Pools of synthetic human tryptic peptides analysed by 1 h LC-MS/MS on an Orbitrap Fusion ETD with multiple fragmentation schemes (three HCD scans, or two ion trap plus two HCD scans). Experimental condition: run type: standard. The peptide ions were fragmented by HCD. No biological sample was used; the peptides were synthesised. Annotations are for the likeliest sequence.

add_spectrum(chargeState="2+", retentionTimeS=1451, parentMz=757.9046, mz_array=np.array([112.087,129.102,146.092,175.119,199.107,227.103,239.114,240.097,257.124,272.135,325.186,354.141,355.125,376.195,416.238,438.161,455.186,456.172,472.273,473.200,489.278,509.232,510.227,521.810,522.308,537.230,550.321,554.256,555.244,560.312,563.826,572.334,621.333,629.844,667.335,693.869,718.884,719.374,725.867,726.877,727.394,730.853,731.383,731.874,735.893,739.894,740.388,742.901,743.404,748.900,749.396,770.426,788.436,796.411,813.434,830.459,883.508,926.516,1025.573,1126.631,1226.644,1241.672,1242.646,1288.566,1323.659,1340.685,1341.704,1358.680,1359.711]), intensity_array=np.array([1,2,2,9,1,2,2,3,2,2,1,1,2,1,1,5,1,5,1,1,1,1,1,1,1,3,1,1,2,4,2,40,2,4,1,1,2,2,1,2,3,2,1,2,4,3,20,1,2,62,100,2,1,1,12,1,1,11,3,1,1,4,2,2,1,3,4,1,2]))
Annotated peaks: 175.119 [y1 +R] | 376.195 [y3 +SN] | 489.278 [y4 +L] | 560.312 [y5 +A] | 830.459 [y8 +GGR] | 472.273 [y9++ +L] | 521.810 [y10++ +V] | 572.334 [y11++ +T] | 629.844 [y12++ +D] | 693.869 [y13++ +Q] | 257.124 [b2 +QQ] | 473.200 [b4 +DT] | 1226.644 [b12] | 1340.685 [b13 +N] | 272.135 [y2-NH3] | 813.434 [y8-NH3] | 926.516 [y9-NH3] | 1025.573 [y10-NH3] | 1126.631 [y11-NH3] | 563.826 [y11-NH3++] | 1241.672 [y12-NH3] | 621.333 [y12-NH3++] | 239.114 [b2-H2O] | 240.097 [b2-NH3] | 354.141 [b3-H2O] | 355.125 [b3-NH3] | 455.186 [b4-H2O] | 456.172 [b4-NH3] | 554.256 [b5-H2O] | 555.244 [b5-NH3] | 667.335 [b6-H2O] | 1323.659 [b13-NH3] | 748.900 [precursor-H2O++] | 749.396 [precursor-NH3++] | 112.087 [Imm-R-NH3] | 522.308 [y10++ iso1]
Assignment: QQDTVLGGRALSNR (confident, 99%)
Mods: none | Calculated mass: 1513.7961 Da | Intensity explained: 78% | Measured neutral mass: 1513.795 Da | Residues the ladder does not order: G7-R9